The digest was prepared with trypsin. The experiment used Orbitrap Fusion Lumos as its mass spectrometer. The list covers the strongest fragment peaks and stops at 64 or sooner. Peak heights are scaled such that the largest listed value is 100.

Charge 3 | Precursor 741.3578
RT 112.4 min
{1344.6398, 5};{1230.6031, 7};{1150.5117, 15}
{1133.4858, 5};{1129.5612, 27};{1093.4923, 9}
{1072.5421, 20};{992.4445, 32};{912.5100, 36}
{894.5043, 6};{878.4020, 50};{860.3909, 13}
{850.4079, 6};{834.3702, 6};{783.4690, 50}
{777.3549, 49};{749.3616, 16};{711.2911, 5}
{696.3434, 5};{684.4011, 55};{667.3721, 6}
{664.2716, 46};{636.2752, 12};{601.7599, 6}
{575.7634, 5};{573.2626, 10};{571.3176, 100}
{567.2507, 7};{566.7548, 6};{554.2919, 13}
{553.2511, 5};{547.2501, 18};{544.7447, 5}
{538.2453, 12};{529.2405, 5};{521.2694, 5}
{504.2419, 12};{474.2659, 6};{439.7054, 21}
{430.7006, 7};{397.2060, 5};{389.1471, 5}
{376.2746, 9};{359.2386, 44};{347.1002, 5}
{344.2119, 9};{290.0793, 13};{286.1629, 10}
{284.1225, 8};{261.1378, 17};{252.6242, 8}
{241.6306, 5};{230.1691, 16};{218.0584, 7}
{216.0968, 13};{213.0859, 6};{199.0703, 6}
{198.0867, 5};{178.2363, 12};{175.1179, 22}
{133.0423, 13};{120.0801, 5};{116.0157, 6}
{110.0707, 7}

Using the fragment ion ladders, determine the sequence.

Precursor at m/z 741.3578 and 3+, hence neutral mass 2221.052 Da.

Starting from water plus a proton (19.018), the y series reads from the C-terminus:
y1 175.1179: +156.1001 = R
y3 359.2386: +184.1207 = maybe A + L/I; order not shown
y4 474.2659: +115.0273 = D
y5 571.3176: +97.0517 = P
y6 684.4011: +113.0835 = L/I
y7 783.4690: +99.0679 = V
y8 912.5100: +129.0410 = E
y9 1072.5421: +160.0321 = C(+57.02)
y10 1129.5612: +57.0191 = G
y11 1230.6031: +101.0419 = T
y12 1344.6398: +114.0367 = N
What is left from the last y ion to MH+: 877.42 = an unassigned stretch

b ions in order from the N-terminus, measured from a proton (1.007):
b1 344.2119: +343.2046 = N with the terminal +229.16
b2 504.2419: +160.0300 = C(+57.02)
b3 664.2716: +160.0297 = C(+57.02)
b4 777.3549: +113.0833 = L/I
b5 878.4020: +101.0471 = T
b6 992.4445: +114.0425 = N
b7 1093.4923: +101.0478 = T
b8 1150.5117: +57.0194 = G

Combined: (tmt)-NC(cam)C(cam)LTNTGC(cam)EVLPD[gap 184.1207]R. These steps give only the mass of each gap. I and L are not distinguished.

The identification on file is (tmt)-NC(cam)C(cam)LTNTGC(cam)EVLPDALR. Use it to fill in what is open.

Gap 184.1207 -> AL (184.121)
The peptide's calculated mass is 2221.049 Da.

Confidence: 0.99
Marked peaks: y5 (571.32); y6 (684.40); y7 (783.47); b5 (878.40); b4 (777.35); b3 (664.27); y3 (359.24); y8 (912.51); b6 (992.44); y10 (1129.56); y1 (175.12); y9 (1072.54); whole tag (230.17); a4 (749.36); b8 (1150.51); b5-H2O (860.39); int TN (216.10); int C(cam)E (290.08); imm C(cam) (133.04); y5-NH3 (554.29); a3 (636.28); b2 (504.24); y5²⁺ (286.16); b7 (1093.49); b1 (344.21); int PDA (284.12); y11 (1230.60); int GC(cam) (218.06); int PD (213.09); a5 (850.41); y8-H2O (894.50); y4 (474.27); y6-NH3 (667.37); int C(cam)EV (389.15); int LPDA (397.21); y12 (1344.64); int TN-H2O (198.09); int GC(cam)E (347.10); b8-NH3 (1133.49)